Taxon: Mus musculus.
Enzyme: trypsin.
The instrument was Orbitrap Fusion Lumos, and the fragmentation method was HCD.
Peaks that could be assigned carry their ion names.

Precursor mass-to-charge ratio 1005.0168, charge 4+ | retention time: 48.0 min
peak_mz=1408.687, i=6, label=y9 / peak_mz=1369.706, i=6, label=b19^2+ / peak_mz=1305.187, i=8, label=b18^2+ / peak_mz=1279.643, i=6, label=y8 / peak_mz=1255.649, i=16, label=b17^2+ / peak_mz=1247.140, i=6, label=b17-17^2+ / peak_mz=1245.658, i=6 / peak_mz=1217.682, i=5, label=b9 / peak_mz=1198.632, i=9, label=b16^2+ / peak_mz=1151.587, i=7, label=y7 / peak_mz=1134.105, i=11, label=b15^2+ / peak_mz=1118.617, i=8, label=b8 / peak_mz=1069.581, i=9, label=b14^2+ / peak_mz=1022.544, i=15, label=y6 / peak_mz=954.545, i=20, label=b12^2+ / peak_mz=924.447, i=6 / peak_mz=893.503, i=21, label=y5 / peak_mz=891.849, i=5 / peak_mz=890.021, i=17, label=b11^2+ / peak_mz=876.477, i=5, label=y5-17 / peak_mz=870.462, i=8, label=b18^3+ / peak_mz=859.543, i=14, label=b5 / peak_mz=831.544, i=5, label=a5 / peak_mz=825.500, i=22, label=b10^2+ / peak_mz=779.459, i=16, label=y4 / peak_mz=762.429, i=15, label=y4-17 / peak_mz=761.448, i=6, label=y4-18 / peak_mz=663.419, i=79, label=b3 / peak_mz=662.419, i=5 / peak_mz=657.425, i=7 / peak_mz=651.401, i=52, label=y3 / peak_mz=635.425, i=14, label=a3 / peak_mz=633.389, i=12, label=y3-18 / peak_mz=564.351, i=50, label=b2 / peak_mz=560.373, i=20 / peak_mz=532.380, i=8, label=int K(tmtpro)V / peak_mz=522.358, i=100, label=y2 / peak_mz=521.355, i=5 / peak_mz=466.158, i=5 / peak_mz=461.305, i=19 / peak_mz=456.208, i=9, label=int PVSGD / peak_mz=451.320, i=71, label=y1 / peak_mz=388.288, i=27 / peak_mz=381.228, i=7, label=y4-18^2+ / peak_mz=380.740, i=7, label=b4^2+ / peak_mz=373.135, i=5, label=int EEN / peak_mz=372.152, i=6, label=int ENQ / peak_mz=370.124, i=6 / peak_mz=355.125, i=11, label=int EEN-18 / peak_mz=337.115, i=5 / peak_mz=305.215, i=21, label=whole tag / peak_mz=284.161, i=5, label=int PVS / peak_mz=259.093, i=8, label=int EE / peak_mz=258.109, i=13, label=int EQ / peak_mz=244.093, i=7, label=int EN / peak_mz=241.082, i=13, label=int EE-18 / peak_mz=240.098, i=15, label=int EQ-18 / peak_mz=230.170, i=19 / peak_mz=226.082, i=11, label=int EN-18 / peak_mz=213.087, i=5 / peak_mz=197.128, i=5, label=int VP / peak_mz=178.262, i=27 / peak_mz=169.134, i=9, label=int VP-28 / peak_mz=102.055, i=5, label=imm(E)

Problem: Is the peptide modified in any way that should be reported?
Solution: Yes, the peptide is modified: a TMTpro tag on K2, a TMTpro tag on K10 and a TMTpro tag on K27.

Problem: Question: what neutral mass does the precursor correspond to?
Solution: The m/z less the proton mass (1.00728), all multiplied by 4, is 4016.038 Da.

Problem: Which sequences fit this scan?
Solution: MK(tmtpro)VPVSGDVK(tmtpro)EETEEENVEQEENQEAK(tmtpro)
Match confidence: almost certain, 98%

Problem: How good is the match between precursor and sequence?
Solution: Compared with the calculated m/z (1005.0161), the error amounts to +0.7 ppm.

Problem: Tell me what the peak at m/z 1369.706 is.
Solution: At m/z 1369.706: b19^2+, corresponding to the first 19 residues (MKVPVSGDVKEETEEENVE), charge 2+.

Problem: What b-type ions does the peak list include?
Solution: b2, b3, b4, b5, b8, b9, b10, b11, b12, b14, b15, b16, b17, b18 and b19.

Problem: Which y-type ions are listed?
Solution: y1, y2, y3, y4, y5, y6, y7, y8 and y9.